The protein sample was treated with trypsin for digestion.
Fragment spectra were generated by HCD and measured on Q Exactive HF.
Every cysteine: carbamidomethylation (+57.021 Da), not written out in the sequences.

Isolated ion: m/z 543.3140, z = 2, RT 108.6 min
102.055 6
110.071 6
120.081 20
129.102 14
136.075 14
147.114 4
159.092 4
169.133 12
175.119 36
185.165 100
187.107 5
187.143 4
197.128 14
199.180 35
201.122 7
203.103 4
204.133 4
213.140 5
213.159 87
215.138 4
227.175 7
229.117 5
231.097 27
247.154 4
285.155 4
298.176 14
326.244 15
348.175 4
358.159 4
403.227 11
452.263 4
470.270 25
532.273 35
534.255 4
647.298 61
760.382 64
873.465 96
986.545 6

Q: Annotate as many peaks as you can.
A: a2 = 185.165, y7 = 873.465, b2 = 213.159, y6 = 760.382, y5 = 647.298, y1 = 175.119, y4 = 532.273, int LL-CO = 199.180, b3 = 326.244, y3 = 403.227, int LL = 227.175, int ID-CO = 201.122, y8 = 986.545, E immonium = 102.055, int ID = 229.117, int IDE = 358.159

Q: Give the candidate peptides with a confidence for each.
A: VLLIDEIDR (confidence 0.99)

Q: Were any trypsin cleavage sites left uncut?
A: None were missed.

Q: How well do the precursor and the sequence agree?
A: Calc. m/z 543.3137, error +0.6 ppm.

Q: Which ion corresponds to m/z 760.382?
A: The peak at m/z 760.382 comes from y6, that is, the last 6 residues (IDEIDR), charge 1+.